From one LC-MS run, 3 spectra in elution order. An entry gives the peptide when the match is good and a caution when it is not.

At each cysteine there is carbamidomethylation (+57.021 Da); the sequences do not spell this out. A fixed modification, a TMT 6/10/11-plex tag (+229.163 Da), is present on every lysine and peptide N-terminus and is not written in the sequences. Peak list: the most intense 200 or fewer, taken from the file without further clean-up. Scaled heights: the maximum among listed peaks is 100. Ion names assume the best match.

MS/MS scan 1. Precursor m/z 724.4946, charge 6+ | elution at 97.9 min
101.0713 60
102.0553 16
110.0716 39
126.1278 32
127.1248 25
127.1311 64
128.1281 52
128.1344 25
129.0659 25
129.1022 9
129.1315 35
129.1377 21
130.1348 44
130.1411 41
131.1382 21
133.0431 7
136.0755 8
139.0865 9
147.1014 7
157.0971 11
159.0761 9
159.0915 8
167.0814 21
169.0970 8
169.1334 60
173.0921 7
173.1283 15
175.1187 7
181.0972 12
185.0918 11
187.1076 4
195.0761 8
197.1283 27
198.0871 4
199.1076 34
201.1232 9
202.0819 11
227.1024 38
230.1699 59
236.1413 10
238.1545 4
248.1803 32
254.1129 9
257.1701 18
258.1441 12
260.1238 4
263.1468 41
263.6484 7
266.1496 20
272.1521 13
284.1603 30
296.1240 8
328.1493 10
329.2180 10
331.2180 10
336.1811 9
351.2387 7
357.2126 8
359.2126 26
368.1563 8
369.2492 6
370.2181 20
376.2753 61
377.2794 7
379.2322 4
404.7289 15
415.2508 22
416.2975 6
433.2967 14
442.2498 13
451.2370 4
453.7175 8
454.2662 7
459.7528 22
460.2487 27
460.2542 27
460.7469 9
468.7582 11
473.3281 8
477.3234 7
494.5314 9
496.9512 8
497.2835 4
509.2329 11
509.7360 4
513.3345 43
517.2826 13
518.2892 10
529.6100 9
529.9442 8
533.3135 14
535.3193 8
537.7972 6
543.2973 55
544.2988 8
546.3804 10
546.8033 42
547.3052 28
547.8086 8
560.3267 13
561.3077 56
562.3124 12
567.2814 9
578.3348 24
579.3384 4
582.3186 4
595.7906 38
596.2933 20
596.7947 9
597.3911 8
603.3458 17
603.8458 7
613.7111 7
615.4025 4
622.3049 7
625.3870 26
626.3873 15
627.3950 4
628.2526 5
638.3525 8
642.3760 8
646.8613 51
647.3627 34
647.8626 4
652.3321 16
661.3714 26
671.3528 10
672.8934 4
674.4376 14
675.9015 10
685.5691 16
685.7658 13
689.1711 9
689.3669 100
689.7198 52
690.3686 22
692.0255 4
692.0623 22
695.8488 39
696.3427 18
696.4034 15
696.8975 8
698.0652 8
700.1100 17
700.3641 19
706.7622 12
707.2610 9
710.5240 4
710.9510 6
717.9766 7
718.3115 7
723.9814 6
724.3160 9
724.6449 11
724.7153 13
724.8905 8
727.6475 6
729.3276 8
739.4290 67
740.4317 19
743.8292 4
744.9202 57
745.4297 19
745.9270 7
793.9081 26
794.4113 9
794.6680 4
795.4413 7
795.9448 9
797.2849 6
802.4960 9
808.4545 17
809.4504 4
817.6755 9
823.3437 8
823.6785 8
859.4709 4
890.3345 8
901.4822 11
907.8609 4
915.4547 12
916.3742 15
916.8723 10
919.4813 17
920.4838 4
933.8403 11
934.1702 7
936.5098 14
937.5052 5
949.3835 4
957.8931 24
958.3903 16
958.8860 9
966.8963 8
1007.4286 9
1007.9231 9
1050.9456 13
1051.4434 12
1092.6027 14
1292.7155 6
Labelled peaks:
689.3669 → b4+
739.4290 → y4+
127.1311 → reporter
376.2753 → y1+
101.0713 → imm(Q)
169.1334 → int(PV-CO)
230.1699 → cleaved tag
744.9202 → y12-H3PO4++
561.3077 → b3+
543.2973 → b3-H2O+
128.1281 → reporter
646.8613 → y10-H3PO4++
130.1348 → reporter
513.3345 → y2+
546.8033 → y8-H3PO4++
130.1411 → reporter
110.0716 → imm(H)
695.8488 → y10++
595.7906 → y8++
227.1024 → int(PE)
129.1315 → reporter
199.1076 → int(TP)
647.3627 → y10-H3PO4++ iso1
126.1278 → reporter
284.1603 → int(VSP)
547.3052 → y8-H3PO4++ iso1
197.1283 → int(PV)
359.2126 → b1+
661.3714 → a4+
793.9081 → y12++
127.1248 → reporter
128.1344 → reporter
957.8931 → b15-H3PO4++
690.3686 → b4+ iso1
167.0814 → int(SP-H2O)
129.1377 → reporter
131.1382 → reporter
596.2933 → y8++ iso1
370.2181 → y4++
266.1496 → int(VSP-H2O)
740.4317 → y4+ iso1
257.1701 → y2++
603.3458 → y9-H3PO4++
808.4545 → y5-H3PO4+
958.3903 → b15-H3PO4++ iso1
102.0553 → imm(E)
652.3321 → y9++
173.1283 → int(TV-CO)
404.7289 → y5-H3PO4++
936.5098 → y6-H3PO4+
1092.6027 → y8-H3PO4+
533.3135 → a3+
1050.9456 → b17-H3PO4++
442.2498 → b2-H2O+
562.3124 → b3+ iso1
1051.4434 → b17-H3PO4++ iso1
258.1441 → int(SLG)
181.0972 → int(TP-H2O)
915.4547 → b6+
468.7582 → y6-H3PO4++
202.0819 → int(SN)
509.2329 → y6-NH3++
185.0918 → int(SP)
157.0971 → int(GV)
671.3528 → b4-H2O+
331.2180 → a1+
201.1232 → int(TV)
567.2814 → y7++
529.6100 → y12+++
794.4113 → y12++ iso1
958.8860 → b15-H3PO4++ iso2
1007.9231 → b16-H3PO4++ iso1
596.7947 → y8++ iso2
1007.4286 → b16-H3PO4++
795.9448 → y13-H3PO4++ iso1
159.0761 → int(SA)
129.1022 → int(GV-CO)
357.2126 → int(VSLG)
547.8086 → y8-H3PO4++ iso2
453.7175 → y5++
169.0970 → int(VS-H2O)
529.9442 → y12+++ iso1
642.3760 → y3+
544.2988 → b3-H2O+ iso1
173.0921 → int(AT)
795.4413 → y13-H3PO4++
133.0431 → imm(C(cam))
377.2794 → y1+ iso1
454.2662 → int(PVSLG)
603.8458 → y9-H3PO4++ iso1
1292.7155 → y10-H3PO4+
937.5052 → y6-H3PO4+ iso1
647.8626 → y10-H3PO4++ iso2
260.1238 → int(SAT)
509.7360 → y6-NH3++ iso1
187.1076 → int(VS)
Putative IDs:
1. ETTQPET(ph)CDGHGCETVSPSNSATPVSLGVQS(ph)PEHK (doubtful, 35%)
2. ETTQPETCDGHGCETVS(ph)PSNSATPVSLGVQS(ph)PEHK (doubtful, 35%)
3. ETTQPETCDGHGCET(ph)VSPSNSATPVSLGVQS(ph)PEHK (doubtful, 10%)
4. ETTQPETCDGHGCETVSPSNSAT(ph)PVSLGVQS(ph)PEHK (doubtful, 10%)
Too few site-determining ions to place the modification firmly.

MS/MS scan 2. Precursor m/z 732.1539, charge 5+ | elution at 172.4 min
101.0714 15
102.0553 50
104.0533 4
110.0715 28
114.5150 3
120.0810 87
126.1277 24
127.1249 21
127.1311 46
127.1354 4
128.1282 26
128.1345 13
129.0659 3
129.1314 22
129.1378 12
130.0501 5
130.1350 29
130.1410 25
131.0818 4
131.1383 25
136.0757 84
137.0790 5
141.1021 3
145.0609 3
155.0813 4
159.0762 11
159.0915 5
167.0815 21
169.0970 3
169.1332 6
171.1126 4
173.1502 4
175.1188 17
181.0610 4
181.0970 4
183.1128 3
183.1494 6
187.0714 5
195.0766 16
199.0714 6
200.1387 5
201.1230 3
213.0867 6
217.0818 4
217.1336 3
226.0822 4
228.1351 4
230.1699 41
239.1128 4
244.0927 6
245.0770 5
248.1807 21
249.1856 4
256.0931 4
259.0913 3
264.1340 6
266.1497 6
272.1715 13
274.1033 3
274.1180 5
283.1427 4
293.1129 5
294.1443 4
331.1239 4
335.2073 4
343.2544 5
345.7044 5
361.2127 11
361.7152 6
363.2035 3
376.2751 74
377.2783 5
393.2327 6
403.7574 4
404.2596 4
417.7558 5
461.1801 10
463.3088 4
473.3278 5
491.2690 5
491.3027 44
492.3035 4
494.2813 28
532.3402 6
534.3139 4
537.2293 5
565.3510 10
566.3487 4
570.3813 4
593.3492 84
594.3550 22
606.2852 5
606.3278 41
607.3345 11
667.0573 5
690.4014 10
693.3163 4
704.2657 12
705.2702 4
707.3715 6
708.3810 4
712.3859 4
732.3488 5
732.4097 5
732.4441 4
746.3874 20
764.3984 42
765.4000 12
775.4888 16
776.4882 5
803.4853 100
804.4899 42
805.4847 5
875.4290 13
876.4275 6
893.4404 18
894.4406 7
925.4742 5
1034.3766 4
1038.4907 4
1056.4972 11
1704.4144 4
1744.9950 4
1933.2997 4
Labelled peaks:
803.4853 → b5+
120.0810 → imm(F)
136.0757 → imm(Y)
593.3492 → b3+
376.2751 → y1+
102.0553 → imm(E)
127.1311 → reporter
491.3027 → y2+
804.4899 → b5+ iso1
764.3984 → y5+
606.3278 → y3+
230.1699 → cleaved tag
130.1350 → reporter
494.2813 → b2+
128.1282 → reporter
131.1383 → reporter
130.1410 → reporter
126.1277 → reporter
129.1314 → reporter
594.3550 → b3+ iso1
127.1249 → reporter
746.3874 → y5-H2O+
893.4404 → y6+
775.4888 → a5+
101.0714 → imm(Q)
875.4290 → y6-H2O+
128.1345 → reporter
129.1378 → reporter
765.4000 → y5+ iso1
704.2657 → int(PS(ph)PVQD)
607.3345 → y3+ iso1
1056.4972 → y7+
159.0762 → int(GT)
565.3510 → a3+
690.4014 → b4+
461.1801 → int(PS(ph)PV)
894.4406 → y6+ iso1
393.2327 → b1+
244.0927 → int(QD)
876.4275 → y6-H2O+ iso1
707.3715 → y4+
199.0714 → int(SE-H2O)
200.1387 → int(VQ-CO)
377.2783 → y1+ iso1
776.4882 → a5+ iso1
187.0714 → int(GE)
293.1129 → int(YE)
137.0790 → imm(Y) iso1
705.2702 → int(PS(ph)PVQD) iso1
131.0818 → int(GT-CO)
331.1239 → int(QDS)
1038.4907 → y7-H2O+
492.3035 → y2+ iso1
217.0818 → int(SE)
256.0931 → int(SGE-H2O)
127.1354 → reporter
228.1351 → int(VQ)
708.3810 → y4+ iso1
183.1128 → int(TV-H2O)
274.1033 → int(SGE)
145.0609 → int(SG)
201.1230 → int(TV)
Putative IDs:
1. YTVPLPS(ph)PVQDSENLSGESGSFYEGTDDK (fairly confident, 85%)
Mods: phosphorylation on S7
Formula: C151[13C]8H241N34[15N]2O60P
Calculated mass: 3655.6860 Da
Error: +12.9 ppm
Cleavages seen: 12 of 28
Residues whose order the peaks leave open: P6-F22

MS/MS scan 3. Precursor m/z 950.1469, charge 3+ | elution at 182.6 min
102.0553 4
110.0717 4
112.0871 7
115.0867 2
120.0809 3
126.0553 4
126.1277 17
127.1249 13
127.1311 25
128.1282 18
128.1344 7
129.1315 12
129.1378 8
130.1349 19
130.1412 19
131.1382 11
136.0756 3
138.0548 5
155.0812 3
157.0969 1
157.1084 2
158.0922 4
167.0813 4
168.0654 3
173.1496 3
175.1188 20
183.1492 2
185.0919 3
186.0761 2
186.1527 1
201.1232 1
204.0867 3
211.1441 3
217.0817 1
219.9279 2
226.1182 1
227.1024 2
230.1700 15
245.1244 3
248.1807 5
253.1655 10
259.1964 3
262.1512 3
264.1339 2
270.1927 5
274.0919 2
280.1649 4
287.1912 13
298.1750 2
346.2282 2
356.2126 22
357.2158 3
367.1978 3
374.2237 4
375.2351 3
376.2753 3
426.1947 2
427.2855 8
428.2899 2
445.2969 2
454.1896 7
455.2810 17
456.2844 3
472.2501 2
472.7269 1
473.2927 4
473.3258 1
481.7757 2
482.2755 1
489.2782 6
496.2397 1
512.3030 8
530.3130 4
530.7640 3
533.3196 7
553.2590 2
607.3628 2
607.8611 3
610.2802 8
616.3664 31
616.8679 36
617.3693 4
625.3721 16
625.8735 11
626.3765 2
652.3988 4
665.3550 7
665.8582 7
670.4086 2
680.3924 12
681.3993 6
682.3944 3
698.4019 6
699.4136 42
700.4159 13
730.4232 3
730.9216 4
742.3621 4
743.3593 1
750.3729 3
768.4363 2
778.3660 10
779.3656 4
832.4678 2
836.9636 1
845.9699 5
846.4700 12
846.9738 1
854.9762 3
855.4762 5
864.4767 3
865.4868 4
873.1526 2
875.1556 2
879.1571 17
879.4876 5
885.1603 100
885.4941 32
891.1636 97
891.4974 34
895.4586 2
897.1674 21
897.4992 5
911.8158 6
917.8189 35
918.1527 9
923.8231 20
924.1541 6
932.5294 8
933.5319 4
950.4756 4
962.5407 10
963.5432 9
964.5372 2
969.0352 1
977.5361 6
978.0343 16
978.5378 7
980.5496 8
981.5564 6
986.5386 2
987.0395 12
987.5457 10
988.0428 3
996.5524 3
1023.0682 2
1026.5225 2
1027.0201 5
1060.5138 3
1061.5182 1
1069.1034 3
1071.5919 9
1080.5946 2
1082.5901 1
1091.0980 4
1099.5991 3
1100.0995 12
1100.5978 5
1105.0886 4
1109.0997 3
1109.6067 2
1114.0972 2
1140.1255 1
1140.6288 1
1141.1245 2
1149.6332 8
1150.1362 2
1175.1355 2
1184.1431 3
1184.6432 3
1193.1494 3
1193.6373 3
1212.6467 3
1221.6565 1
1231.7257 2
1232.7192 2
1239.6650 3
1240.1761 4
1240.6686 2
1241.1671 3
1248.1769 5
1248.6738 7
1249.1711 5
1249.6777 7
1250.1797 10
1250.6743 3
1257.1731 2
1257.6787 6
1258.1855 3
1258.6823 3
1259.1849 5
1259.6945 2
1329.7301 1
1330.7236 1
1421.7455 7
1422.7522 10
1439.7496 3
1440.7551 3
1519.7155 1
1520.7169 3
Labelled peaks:
699.4136 → y6+
616.8679 → y11-H3PO4++ iso1
616.3664 → y11-H3PO4++
127.1311 → reporter
356.2126 → b2-H3PO4+
175.1188 → y1+
130.1412 → reporter
130.1349 → reporter
128.1282 → reporter
455.2810 → b3-H3PO4+
126.1277 → reporter
230.1700 → cleaved tag
700.4159 → y6+ iso1
287.1912 → b1+
127.1249 → reporter
987.0395 → y18-H3PO4++
680.3924 → b6-H3PO4+
129.1315 → reporter
131.1382 → reporter
962.5407 → y9-H3PO4+
778.3660 → b6+
987.5457 → y18-H3PO4++ iso1
1422.7522 → b13-H3PO4+ iso1
963.5432 → y9-H3PO4+ iso1
610.2802 → b4+
512.3030 → b4-H3PO4+
129.1378 → reporter
112.0871 → imm(R-NH3)
665.8582 → y11++ iso1
665.3550 → y11++
128.1344 → reporter
454.1896 → b2+
1421.7455 → b13-H3PO4+
489.2782 → y4+
681.3993 → b6-H3PO4+ iso1
845.9699 → b15-H3PO4++
1027.0201 → y18-H2O++
865.4868 → y8-H3PO4+
158.0922 → y1-NH3+
779.3656 → b6+ iso1
730.9216 → y13-H3PO4++ iso1
280.1649 → int(PSL-H2O)
617.3693 → y11-H3PO4++ iso2
102.0553 → imm(E)
262.1512 → y2+
375.2351 → y3+
456.2844 → b3-H3PO4+ iso1
245.1244 → y2-NH3+
750.3729 → a6+
357.2158 → b2-H3PO4+ iso1
530.7640 → y9++
259.1964 → a1+
1099.5991 → y21-H3PO4++
988.0428 → y18-H3PO4++ iso2
1060.5138 → y9+
864.4767 → b8-H3PO4+
682.3944 → y6-NH3+
730.4232 → y13-H3PO4++
426.1947 → a2+
1232.7192 → y11-H3PO4+ iso1
1026.5225 → b18-H3PO4++
768.4363 → y7-H3PO4+
1231.7257 → y11-H3PO4+
157.1084 → y1-H2O+
553.2590 → b3+
481.7757 → y9-H3PO4++
472.2501 → y4-NH3+
298.1750 → int(PSL)
226.1182 → int(GPA)
1061.5182 → y9+ iso1
1519.7155 → b13+
482.2755 → int(DLRP)
Putative IDs:
1. GS(ph)VGPAPSLSELDLRPPS(ph)PINLSR (confident, 98%)
Mods: phosphorylation on S2 and phosphorylation on S18
Formula: C115[13C]4H201N32[15N]O43P2
Calculated mass: 2847.4136 Da
Error: +1.9 ppm
Cleavages seen: 12 of 23
Residues whose order the peaks leave open: P5-A6, P7-D13, L14-R15, P16-S18, P19-I20

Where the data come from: Organism of origin: Mus musculus. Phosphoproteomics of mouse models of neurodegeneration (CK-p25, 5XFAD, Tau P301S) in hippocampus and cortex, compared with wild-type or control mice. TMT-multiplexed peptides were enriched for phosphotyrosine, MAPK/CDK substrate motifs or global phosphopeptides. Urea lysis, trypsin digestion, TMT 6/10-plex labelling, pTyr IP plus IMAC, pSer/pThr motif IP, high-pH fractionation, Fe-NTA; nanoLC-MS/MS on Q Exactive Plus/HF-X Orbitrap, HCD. Recorded for this sample: method: TMT labelled, phosphopeptide enrichment, LC-MS/MS. enzyme=trypsin. Fragmented using HCD.